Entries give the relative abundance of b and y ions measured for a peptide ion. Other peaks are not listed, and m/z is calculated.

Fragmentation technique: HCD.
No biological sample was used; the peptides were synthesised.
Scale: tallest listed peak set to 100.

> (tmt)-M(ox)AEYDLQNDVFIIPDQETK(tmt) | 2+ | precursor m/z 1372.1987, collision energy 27
376.276; I=7 [y1]
377.206; I=3 [b1]
477.323; I=7 [y2]
577.285; I=5 [b3]
606.366; I=3 [y3]
734.425; I=20 [y4]
740.349; I=4 [b4]
849.452; I=3 [y5]
855.376; I=17 [b5]
946.504; I=100 [y6]
968.460; I=5 [b6]
1059.588; I=25 [y7]
1096.518; I=6 [b7]
1172.672; I=7 [y8]
1319.741; I=10 [y9]
1325.588; I=7 [b9]
1418.809; I=6 [y10]
1424.656; I=5 [b10]
1533.836; I=2 [y11]
1684.809; I=4 [b12]
1797.893; I=9 [b13]

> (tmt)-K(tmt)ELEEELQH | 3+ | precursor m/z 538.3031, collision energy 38
156.077; I=66 [y1]
284.135; I=2 [y2]
294.218; I=1 [b1++]
358.739; I=5 [b2++]
415.281; I=5 [b3++]
479.802; I=14 [b4++]
544.324; I=33 [b5++]
608.845; I=100 [b6++]
665.387; I=33 [b7++]
729.416; I=18 [b8++]
1087.640; I=2 [b5]
1216.682; I=4 [b6]
1329.767; I=2 [b7]

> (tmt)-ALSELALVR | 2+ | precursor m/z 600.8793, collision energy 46
175.119; I=73 [y1]
274.187; I=9 [y2]
301.207; I=35 [b1]
387.271; I=5 [y3]
414.291; I=22 [b2]
458.309; I=6 [y4]
501.323; I=19 [b3]
571.393; I=17 [y5]
630.366; I=100 [b4]
700.435; I=3 [y6]
743.450; I=59 [b5]
787.467; I=8 [y7]
814.487; I=38 [b6]
900.551; I=6 [y8]
927.571; I=3 [b7]

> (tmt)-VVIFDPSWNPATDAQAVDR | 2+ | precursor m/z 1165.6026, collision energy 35
175.119; I=20 [y1]
290.146; I=2 [y2]
329.239; I=49 [b1]
389.214; I=2 [y3]
428.307; I=57 [b2]
460.251; I=4 [y4]
541.391; I=36 [b3]
588.310; I=2 [y5]
659.347; I=44 [y6]
688.460; I=16 [b4]
774.374; I=3 [y7]
803.486; I=87 [b5]
875.422; I=3 [y8]
946.459; I=2 [y9]
987.571; I=4 [b7]
1043.512; I=21 [y10]
1157.555; I=12 [y11]
1173.651; I=4 [b8]
1287.693; I=8 [b9]
1343.634; I=4 [y12]
1430.666; I=5 [y13]
1527.719; I=100 [y14]
1642.746; I=6 [y15]
1671.858; I=2 [b13]
1789.814; I=8 [y16]
1902.898; I=5 [y17]

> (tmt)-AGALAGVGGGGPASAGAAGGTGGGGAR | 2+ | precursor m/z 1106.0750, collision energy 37
175.119; I=16 [y1]
246.156; I=2 [y2]
301.207; I=31 [b1]
303.178; I=3 [y3]
358.229; I=30 [b2]
360.199; I=4 [y4]
417.220; I=5 [y5]
429.266; I=100 [b3]
474.242; I=11 [y6]
542.350; I=80 [b4]
575.290; I=5 [y7]
613.387; I=52 [b5]
632.311; I=6 [y8]
670.409; I=63 [b6]
689.333; I=14 [y9]
693.329; I=1 [y19++]
760.370; I=11 [y10]
769.477; I=30 [b7]
826.498; I=11 [b8]
831.407; I=5 [y11]
883.520; I=8 [b9]
888.428; I=15 [y12]
940.541; I=9 [b10]
959.465; I=10 [y13]
997.563; I=11 [b11]
1046.497; I=10 [y14]
1117.534; I=2 [y15]
1165.653; I=5 [b13]
1214.587; I=8 [y16]
1252.685; I=4 [b14]
1271.609; I=5 [y17]
1323.722; I=2 [b15]
1328.630; I=5 [y18]
1380.743; I=2 [b16]
1385.652; I=7 [y19]
1442.673; I=23 [y20]
1451.780; I=2 [b17]
1522.818; I=2 [b18]
1541.741; I=4 [y21]
1598.763; I=12 [y22]
1669.800; I=7 [y23]
1782.884; I=2 [y24]
1910.943; I=1 [y26]